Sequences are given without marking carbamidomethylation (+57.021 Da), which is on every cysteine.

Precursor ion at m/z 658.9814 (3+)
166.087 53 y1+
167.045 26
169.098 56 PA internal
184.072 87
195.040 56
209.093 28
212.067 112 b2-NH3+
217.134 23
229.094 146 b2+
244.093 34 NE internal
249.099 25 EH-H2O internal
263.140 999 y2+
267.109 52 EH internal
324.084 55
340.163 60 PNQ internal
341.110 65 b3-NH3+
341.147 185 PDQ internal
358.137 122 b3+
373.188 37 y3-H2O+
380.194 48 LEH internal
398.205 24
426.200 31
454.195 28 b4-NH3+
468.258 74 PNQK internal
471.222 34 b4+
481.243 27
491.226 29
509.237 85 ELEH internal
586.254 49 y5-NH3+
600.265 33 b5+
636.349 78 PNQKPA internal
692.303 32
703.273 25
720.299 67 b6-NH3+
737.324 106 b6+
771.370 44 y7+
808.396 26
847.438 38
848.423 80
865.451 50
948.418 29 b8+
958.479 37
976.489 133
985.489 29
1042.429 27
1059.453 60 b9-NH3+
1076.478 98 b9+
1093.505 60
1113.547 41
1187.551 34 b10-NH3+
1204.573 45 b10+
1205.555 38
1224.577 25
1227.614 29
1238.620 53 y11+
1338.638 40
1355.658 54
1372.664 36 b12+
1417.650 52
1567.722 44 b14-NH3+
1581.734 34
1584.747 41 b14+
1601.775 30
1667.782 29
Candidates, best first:
#1 NNELEHPNQKPAPDQPF (0.99)
Formula: C86H127N25O29 | Monoisotopic mass: 1973.9232 Da | Precursor error: -0.4 ppm | Explained intensity: 70% | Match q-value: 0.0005 | Source protein: Probable holocytochrome-c-type synthase (cchl-1, P53703) | Species: Caenorhabditis elegans | Measured neutral mass: 1973.922 Da

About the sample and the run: Sample from Caenorhabditis elegans. Conditions of this sample: strain: syp-4::ha(ie29); gfp::cosa-1(meIs8); genotype: HA-tagged SYP-4, GFP-tagged COSA-1; material: meiotic nuclei from germline; time: young adult (48 hours after L1); medium: peptone-enriched nematode growth medium with E. coli OP50; treatment: bait: anti-HA antibody (SYP-4::HA); extract: anti-HA immunoprecipitation, in-gel digestion. Proteolytic enzyme: chymotrypsin.